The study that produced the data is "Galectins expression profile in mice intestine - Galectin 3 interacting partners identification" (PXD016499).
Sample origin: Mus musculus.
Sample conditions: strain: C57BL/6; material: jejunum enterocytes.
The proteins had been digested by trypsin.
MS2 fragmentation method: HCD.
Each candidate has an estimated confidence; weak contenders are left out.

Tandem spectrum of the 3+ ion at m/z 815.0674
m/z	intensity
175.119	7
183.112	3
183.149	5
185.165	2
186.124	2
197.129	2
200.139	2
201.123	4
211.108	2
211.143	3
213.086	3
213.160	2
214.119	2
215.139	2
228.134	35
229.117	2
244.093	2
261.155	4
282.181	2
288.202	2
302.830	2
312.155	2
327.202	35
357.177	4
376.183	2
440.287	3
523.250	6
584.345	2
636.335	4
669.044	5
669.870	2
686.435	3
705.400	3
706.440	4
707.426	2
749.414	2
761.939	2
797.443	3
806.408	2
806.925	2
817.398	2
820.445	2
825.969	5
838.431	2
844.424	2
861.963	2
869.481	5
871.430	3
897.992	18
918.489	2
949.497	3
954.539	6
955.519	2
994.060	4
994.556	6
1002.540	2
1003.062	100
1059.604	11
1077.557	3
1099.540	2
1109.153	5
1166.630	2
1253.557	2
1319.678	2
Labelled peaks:
a2 201.123
b2-H2O 211.108
b2 229.117
y2 261.155
b3 357.177
y3 376.183
y4 523.250
y5 636.335
y6 749.414
y7 820.445
y8 949.497
y9 1077.557
b10 1253.557
Best candidate: IDQLEC[Carbamidomethyl]DHQ[Deamidated]LIQEALIFDNK (moderate) or IDQLEC[Carbamidomethyl]DHQLIQEALIFDNK with an M+1 precursor (very low)
Deamidation and a 13C precursor both add about 1 Da.
Precursor neutral mass: 2442.180 Da